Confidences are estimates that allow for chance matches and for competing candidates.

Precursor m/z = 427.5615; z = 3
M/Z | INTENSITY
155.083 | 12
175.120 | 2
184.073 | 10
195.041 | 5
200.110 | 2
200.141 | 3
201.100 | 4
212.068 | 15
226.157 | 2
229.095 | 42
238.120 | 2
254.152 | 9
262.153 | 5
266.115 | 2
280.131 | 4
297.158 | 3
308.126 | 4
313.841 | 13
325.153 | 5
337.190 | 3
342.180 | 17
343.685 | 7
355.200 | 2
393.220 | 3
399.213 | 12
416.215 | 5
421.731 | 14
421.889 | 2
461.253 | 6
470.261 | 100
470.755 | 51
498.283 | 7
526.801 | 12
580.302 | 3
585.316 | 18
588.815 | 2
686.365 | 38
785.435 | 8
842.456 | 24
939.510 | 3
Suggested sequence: NNLPGVTSVHSR - 99%
Mods: none
Molecular formula: C53H89N19O18
Mass error: -0.5 ppm
Matched intensity: 79%
From protein: 26S proteasome non-ATPase regulatory subunit 13 (PSMD13, Q9UNM6)
Precursor neutral mass: 1279.663 Da
Cleavage: one end was not made by the enzyme
Residues the ladder does not order: none
Fragment annotation: 155.083 internal PG, 175.120 y1, 200.110 y3^2, 201.100 a2, 212.068 b2-NH3, 229.095 b2, 254.152 internal PGV, 262.153 y2, 313.841 y9^3, 325.153 b3-NH3, 342.180 b3, 343.685 y6^2, 355.200 internal PGVT, 393.220 y7^2, 399.213 y3, 421.731 y8^2, 421.889 p-NH3^3, 461.253 y9-H2O^2, 470.261 y9^2, 498.283 y4, 526.801 y10^2, 585.316 y5, 686.365 y6, 785.435 y7, 842.456 y8, 939.510 y9

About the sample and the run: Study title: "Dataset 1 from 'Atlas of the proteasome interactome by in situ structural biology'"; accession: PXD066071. The analysed material came from Homo sapiens. Conditions of this sample: treatment: in situ SDA crosslinking with UV; fraction: SEC fraction 6. Digestion of the proteins employed trypsin. MS used: Orbitrap Eclipse.